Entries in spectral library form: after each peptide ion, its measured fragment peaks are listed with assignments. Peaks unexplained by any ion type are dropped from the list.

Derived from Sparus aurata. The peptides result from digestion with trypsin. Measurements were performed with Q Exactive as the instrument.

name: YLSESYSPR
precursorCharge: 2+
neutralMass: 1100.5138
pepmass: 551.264
ions:
- [84.044, 11, "imm(E-H2O)"]
- [86.096, 67, "imm(L/I)"]
- [102.055, 11, "imm(E)"]
- [112.087, 4, "imm(R-NH3)"]
- [136.075, 100, "imm(Y)"]
- [158.091, 4, "y1-NH3"]
- [173.128, 4, "internal-LS-CO"]
- [175.118, 14, "y1"]
- [189.086, 5, "internal-SE-CO"]
- [201.122, 6, "internal-LS"]
- [217.080, 5, "internal-SE"]
- [249.158, 60, "a2"]
- [255.143, 9, "y2-NH3"]
- [272.170, 6, "y2"]
- [277.153, 12, "b2"]
- [342.175, 3, "y3-NH3"]
- [359.202, 5, "y3"]
- [522.263, 6, "y4"]
- [609.296, 16, "y5"]
- [738.338, 9, "y6"]
- [807.351, 4, "y7-H2O"]
- [825.368, 67, "y7"]
- [938.450, 6, "y8"]
ID confidence: 99%

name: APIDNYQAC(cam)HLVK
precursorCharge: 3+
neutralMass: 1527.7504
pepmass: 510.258
ions:
- [110.071, 36, "imm(H)"]
- [129.102, 40, "y1-H2O"]
- [130.086, 40, "y1-NH3"]
- [133.042, 17, "imm(C(cam))"]
- [136.075, 100, "imm(Y)"]
- [141.102, 73, "a2"]
- [147.112, 63, "y1"]
- [169.096, 48, "b2"]
- [183.148, 80, "internal-PI-CO"]
- [201.122, 8, "internal-ID-CO"]
- [211.143, 18, "internal-PI"]
- [229.117, 13, "internal-ID"]
- [230.076, 30, "internal-DN"]
- [246.180, 24, "y2"]
- [251.149, 12, "internal-HL"]
- [292.128, 8, "internal-YQ"]
- [298.095, 11, "internal-C(cam)H"]
- [326.169, 22, "internal-PID"]
- [343.159, 13, "internal-IDN"]
- [359.263, 14, "y3"]
- [369.133, 16, "internal-AC(cam)H"]
- [393.138, 11, "internal-DNY"]
- [397.206, 6, "b4"]
- [411.179, 15, "internal-C(cam)HL"]
- [419.713, 7, "y7-NH3(2+)"]
- [440.212, 37, "internal-PIDN"]
- [482.216, 18, "internal-AC(cam)HL"]
- [486.576, 24, "y12(3+)"]
- [496.322, 23, "y4"]
- [566.779, 11, "y9(2+)"]
- [603.274, 15, "internal-PIDNY"]
- [615.780, 9, "y10-NH3(2+)"]
- [624.292, 27, "y10(2+)"]
- [656.351, 33, "y5"]
- [680.833, 15, "y11(2+)"]
- [727.388, 80, "y6"]
- [838.419, 22, "y7-NH3"]
- [855.445, 26, "y7"]
- [1018.509, 12, "y8"]
- [1132.549, 8, "y9"]
- [1247.577, 10, "y10"]
ID confidence: 99%

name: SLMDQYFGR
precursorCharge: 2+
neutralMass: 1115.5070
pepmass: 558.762
ions:
- [84.045, 7, "imm(Q-NH3)"]
- [86.097, 82, "imm(L/I)"]
- [88.040, 3, "imm(D)"]
- [101.071, 8, "imm(Q)"]
- [104.053, 22, "imm(M)"]
- [120.081, 16, "imm(F)"]
- [136.075, 12, "imm(Y)"]
- [158.092, 3, "y1-NH3"]
- [173.128, 100, "a2"]
- [175.118, 10, "y1"]
- [201.123, 49, "b2"]
- [217.136, 7, "internal-LM-CO"]
- [232.139, 5, "y2"]
- [244.092, 6, "internal-DQ"]
- [245.131, 5, "internal-LM"]
- [247.074, 3, "internal-MD"]
- [362.181, 2, "y3-NH3"]
- [375.131, 3, "internal-MDQ"]
- [379.207, 7, "y3"]
- [542.269, 9, "y4"]
- [653.302, 4, "y5-NH3"]
- [670.328, 14, "y5"]
- [785.355, 21, "y6"]
- [916.394, 22, "y7"]
ID confidence: 99%